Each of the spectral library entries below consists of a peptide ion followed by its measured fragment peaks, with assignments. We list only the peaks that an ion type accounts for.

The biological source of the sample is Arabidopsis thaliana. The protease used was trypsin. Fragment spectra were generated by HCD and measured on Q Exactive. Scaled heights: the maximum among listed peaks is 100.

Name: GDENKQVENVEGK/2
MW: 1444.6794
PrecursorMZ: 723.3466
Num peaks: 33
102.055 16 E immonium
129.102 91 y(1)-H2O
130.086 18 y(1)-NH3
147.112 50 y(1)
173.055 19 b(2)
186.123 24 y(2)-H2O
204.133 100 y(2)
244.092 19 EN internal
245.077 11 DE internal
302.097 18 b(3)
315.165 33 y(3)-H2O
333.176 44 y(3)
343.161 15 VEN internal
415.218 14 y(4)-NH3
416.139 17 b(4)
432.244 12 y(4)
527.210 12 b(5)-NH3
546.286 28 y(5)
564.289 7 y(10)-NH3++
572.799 27 y(10)++
628.311 13 y(11)-H2O++
637.324 35 y(11)++
655.268 14 b(6)-NH3
672.292 24 b(6)
675.331 40 y(6)
714.834 53 parent-NH3++
771.361 21 b(7)
774.397 48 y(7)
884.439 10 y(8)-H2O
900.394 11 b(8)
902.453 51 y(8)
1113.507 12 b(10)
1242.553 14 b(11)
Estimated confidence: very high, 99%

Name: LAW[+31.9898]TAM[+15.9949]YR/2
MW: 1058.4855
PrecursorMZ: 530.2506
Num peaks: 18
86.097 100 L/I immonium
136.076 21 Y immonium
157.134 35 a(2)
175.119 6 y(1)
185.128 23 b(2)
290.114 2 AW[+31.9898] internal
338.182 4 y(2)
403.198 5 b(3)
485.217 4 y(3)
492.258 6 y(4)-CH4SO
556.254 11 y(4)
593.304 11 y(5)-CH4SO
657.302 21 y(5)
811.372 16 y(6)-CH4SO
858.348 4 y(6)-NH3
875.372 16 y(6)
882.410 12 y(7)-CH4SO
946.409 13 y(7)
Estimated confidence: high, 90%